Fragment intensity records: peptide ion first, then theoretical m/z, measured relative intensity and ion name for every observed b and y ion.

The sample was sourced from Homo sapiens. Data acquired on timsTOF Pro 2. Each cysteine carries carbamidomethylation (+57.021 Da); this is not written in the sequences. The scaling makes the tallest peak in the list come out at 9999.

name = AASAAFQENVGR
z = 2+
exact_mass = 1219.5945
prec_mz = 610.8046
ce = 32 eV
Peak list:
230.114 : 3005 [b3+]
232.140 : 2590 [y2+]
301.151 : 4819 [b4+]
331.209 : 518 [y3+]
372.188 : 3315 [b5+]
445.252 : 1761 [y4+]
574.294 : 4196 [y5+]
702.353 : 8236 [y6+]
849.421 : 9999 [y7+]
920.458 : 3628 [y8+]
989.469 : 518 [b10+]
991.496 : 570 [y9+]
1078.528 : 2435 [y10+]
1149.565 : 3366 [y11+]

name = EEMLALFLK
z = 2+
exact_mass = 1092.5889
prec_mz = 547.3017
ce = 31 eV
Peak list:
259.092 : 3310 [b2+]
260.197 : 2690 [y2+]
390.133 : 1379 [b3+]
407.265 : 7172 [y3+]
503.217 : 759 [b4+]
520.349 : 6274 [y4+]
574.254 : 3034 [b5+]
591.386 : 9999 [y5+]
704.471 : 6205 [y6+]
834.407 : 2895 [b7+]
835.511 : 4897 [y7+]
964.554 : 2551 [y8+]

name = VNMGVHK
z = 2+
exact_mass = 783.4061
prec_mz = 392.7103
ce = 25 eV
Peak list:
284.172 : 8046 [y2+]
402.181 : 4367 [b4+]
571.302 : 4482 [y5+]
638.308 : 3679 [b6+]
685.345 : 9999 [y6+]

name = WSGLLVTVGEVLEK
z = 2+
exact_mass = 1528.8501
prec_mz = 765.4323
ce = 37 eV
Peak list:
274.119 : 948 [b2+]
276.155 : 1000 [y2+]
331.140 : 2820 [b3+]
389.239 : 1671 [y3+]
444.224 : 3208 [b4+]
488.308 : 1388 [y4+]
557.308 : 2851 [b5+]
617.350 : 903 [y5+]
656.377 : 2276 [b6+]
674.372 : 4782 [y6+]
757.424 : 2320 [b7+]
773.440 : 2656 [y7+]
856.493 : 784 [b8+]
874.488 : 9999 [y8+]
913.514 : 261 [b9+]
973.556 : 5507 [y9+]
1042.557 : 231 [b10+]
1086.641 : 2790 [y10+]
1141.625 : 82 [b11+]
1199.725 : 403 [y11+]
1256.746 : 754 [y12+]
1343.778 : 522 [y13+]
1383.752 : 179 [b13+]

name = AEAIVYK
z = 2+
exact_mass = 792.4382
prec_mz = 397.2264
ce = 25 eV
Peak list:
201.087 : 2805 [b2+]
272.124 : 4531 [b3+]
310.176 : 8993 [y2+]
409.245 : 9350 [y3+]
522.329 : 9999 [y4+]
593.366 : 7265 [y5+]
722.408 : 3381 [y6+]

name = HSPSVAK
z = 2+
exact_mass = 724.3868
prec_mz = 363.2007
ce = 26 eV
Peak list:
225.098 : 6591 [b2+]
404.250 : 4545 [y4+]
409.183 : 9999 [b4+]
501.303 : 5908 [y5+]
508.251 : 5454 [b5+]
588.335 : 4545 [y6+]

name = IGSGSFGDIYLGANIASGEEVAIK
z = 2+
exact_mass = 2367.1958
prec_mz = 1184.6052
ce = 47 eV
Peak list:
331.234 : 7743 [y3+]
430.302 : 5966 [y4+]
549.267 : 5805 [b6+]
606.288 : 3225 [b7+]
688.388 : 5322 [y6+]
721.315 : 7416 [b8+]
745.409 : 1612 [y7+]
832.441 : 9999 [y8+]
834.399 : 8227 [b9+]
903.478 : 5161 [y9+]
997.463 : 3547 [b10+]
1016.562 : 6772 [y10+]
1110.547 : 3386 [b11+]
1258.664 : 1612 [y13+]
1371.748 : 3708 [y14+]

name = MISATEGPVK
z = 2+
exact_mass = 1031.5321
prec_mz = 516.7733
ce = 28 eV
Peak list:
245.132 : 6191 [b2+]
400.255 : 4404 [y4+]
529.298 : 4760 [y5+]
630.346 : 4880 [y6+]
701.383 : 3332 [y7+]
788.415 : 9999 [y8+]
901.499 : 3095 [y9+]

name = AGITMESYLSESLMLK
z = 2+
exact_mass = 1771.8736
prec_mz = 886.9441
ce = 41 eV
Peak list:
343.198 : 9018 [b4+]
391.237 : 3921 [y3+]
504.321 : 4707 [y4+]
591.353 : 8822 [y5+]
603.281 : 5488 [b6+]
690.313 : 9999 [b7+]
720.396 : 4707 [y6+]
807.428 : 6860 [y7+]
853.376 : 4314 [b8+]
920.512 : 8036 [y8+]
1083.575 : 2353 [y9+]
1170.608 : 2353 [y10+]

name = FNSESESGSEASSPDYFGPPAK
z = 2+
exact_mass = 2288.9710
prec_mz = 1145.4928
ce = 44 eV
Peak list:
262.119 : 7729 [b2+]
412.255 : 9999 [y4+]
469.277 : 5000 [y5+]
478.193 : 5683 [b4+]
565.225 : 8637 [b5+]
616.345 : 9091 [y6+]
694.268 : 8637 [b6+]
779.409 : 2500 [y7+]
781.300 : 5454 [b7+]
991.488 : 5454 [y9+]
1054.396 : 9999 [b10+]
1125.433 : 2273 [b11+]

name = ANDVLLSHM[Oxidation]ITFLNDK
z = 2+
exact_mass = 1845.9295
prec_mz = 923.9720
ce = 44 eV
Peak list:
376.183 : 4799 [y3+]
400.183 : 7997 [b4+]
513.267 : 4799 [b5+]
626.351 : 4599 [b6+]
713.383 : 9198 [b7+]
737.383 : 1999 [y6+]
850.442 : 9999 [b8+]